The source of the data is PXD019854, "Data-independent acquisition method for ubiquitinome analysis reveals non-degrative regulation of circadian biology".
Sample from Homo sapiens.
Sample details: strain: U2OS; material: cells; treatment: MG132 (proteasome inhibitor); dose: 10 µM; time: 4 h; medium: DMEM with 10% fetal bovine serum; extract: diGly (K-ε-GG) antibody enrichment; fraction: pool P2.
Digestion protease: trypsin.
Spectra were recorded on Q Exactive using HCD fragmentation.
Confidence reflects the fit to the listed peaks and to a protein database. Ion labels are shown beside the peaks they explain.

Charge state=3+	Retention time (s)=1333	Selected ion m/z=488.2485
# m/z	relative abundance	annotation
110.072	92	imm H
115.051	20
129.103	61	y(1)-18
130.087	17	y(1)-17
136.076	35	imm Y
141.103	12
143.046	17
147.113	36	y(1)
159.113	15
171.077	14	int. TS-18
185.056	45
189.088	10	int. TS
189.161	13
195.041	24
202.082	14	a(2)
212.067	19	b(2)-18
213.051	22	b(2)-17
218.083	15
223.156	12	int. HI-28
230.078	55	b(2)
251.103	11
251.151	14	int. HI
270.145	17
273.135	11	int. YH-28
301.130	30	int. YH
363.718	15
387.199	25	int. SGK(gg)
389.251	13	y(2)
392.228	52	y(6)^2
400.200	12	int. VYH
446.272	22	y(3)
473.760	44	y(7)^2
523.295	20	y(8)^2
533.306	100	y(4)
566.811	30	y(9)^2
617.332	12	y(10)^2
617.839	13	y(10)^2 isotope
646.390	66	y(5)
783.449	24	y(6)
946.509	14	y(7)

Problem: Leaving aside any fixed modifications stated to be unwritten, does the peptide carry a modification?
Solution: Yes. Modification entry: a diglycine remnant of ubiquitin on K11.

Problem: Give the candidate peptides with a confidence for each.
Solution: DNTSVYHISGK(gg)K [very strong, 99%]

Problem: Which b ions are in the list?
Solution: b2.

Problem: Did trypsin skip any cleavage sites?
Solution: No site was missed.

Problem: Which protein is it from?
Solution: Structural maintenance of chromosomes protein 4 (SMC4, Q9NTJ3), residues 192 to 203.